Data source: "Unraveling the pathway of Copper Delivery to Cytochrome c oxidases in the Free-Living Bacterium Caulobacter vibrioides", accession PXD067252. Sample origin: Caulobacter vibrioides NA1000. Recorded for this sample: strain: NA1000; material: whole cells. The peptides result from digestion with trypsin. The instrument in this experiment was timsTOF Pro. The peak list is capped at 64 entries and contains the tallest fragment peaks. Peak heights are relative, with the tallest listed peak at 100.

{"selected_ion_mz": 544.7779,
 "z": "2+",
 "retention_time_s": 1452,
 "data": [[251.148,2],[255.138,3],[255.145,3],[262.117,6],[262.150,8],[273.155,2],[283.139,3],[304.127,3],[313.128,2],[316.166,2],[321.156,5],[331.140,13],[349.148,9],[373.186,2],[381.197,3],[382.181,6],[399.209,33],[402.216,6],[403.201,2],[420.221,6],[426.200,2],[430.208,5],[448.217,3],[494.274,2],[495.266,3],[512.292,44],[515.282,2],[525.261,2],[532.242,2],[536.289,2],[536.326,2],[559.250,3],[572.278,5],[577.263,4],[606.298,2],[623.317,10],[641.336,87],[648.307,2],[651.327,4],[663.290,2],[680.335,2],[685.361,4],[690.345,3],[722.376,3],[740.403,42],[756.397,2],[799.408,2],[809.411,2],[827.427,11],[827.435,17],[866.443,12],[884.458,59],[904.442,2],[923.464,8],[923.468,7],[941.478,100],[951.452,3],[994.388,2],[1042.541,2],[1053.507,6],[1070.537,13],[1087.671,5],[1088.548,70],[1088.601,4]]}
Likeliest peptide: FGGSVELHSR
Reliability: 99%
Modifications: none
Theoretical neutral mass: 1087.5411 Da
Explained intensity: 80%
Bond coverage: 8 of 9
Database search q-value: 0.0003
Protein match: TonB-dependent outer membrane channel HutA (hutA, A0A0H3CA06)
Taxon: Caulobacter vibrioides
Specificity: one end was not made by the enzyme
Interpreted peaks:
251.148,int(LH)
262.117,b3
262.150,y2
321.156,a4
331.140,b4-H2O
349.148,b4
381.197,y3-H2O
382.181,y3-NH3
399.209,y3
420.221,a5
430.208,b5-H2O
448.217,b5
495.266,y4-NH3
512.292,y4
559.250,b6-H2O
577.263,b6
641.336,y5
690.345,b7
740.403,y6
827.435,y7
866.443,y8-H2O
884.458,y8
923.468,y9-H2O
941.478,y9
1088.548,precursor